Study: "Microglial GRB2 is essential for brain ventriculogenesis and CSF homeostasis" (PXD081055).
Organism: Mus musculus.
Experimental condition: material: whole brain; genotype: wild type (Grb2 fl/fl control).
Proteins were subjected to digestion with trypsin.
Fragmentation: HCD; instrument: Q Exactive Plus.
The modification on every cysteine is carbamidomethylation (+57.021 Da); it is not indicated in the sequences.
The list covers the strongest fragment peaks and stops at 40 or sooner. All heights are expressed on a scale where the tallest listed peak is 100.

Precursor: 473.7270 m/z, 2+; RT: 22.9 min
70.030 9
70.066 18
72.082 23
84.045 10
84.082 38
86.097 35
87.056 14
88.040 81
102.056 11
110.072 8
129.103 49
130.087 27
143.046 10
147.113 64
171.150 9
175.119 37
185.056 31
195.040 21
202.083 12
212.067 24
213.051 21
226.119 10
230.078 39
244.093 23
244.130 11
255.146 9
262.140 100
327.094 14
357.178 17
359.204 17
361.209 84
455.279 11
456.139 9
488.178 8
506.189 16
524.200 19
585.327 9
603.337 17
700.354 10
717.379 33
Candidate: DNNEIVDK
Chance of being right: 99%
Modifications: none | Molecular formula: C38H63N11O17 | Calculated mass: 945.4403 Da | Error: -0.9 ppm | Bond coverage: 5 of 7 | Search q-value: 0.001 | Protein: Active breakpoint cluster region-related protein (Abr, Q5SSL4) | Species: Mus musculus | Precursor neutral mass: 945.439 Da
Ion assignments: 72.08 (V immonium); 84.05 (E-H2O immonium); 84.08 (K-NH3 immonium); 86.10 (L/I immonium); 87.06 (N immonium); 88.04 (a1); 102.06 (E immonium); 129.10 (y1-H2O); 130.09 (y1-NH3); 147.11 (y1); 202.08 (a2); 212.07 (b2-H2O); 213.05 (b2-NH3); 230.08 (b2); 244.09 (int. NE); 244.13 (y2-H2O); 262.14 (y2); 327.09 (b3-NH3); 357.18 (int. NEI); 361.21 (y3); 456.14 (b4-NH3); 585.33 (y5-H2O); 603.34 (y5); 700.35 (y6-NH3); 717.38 (y6)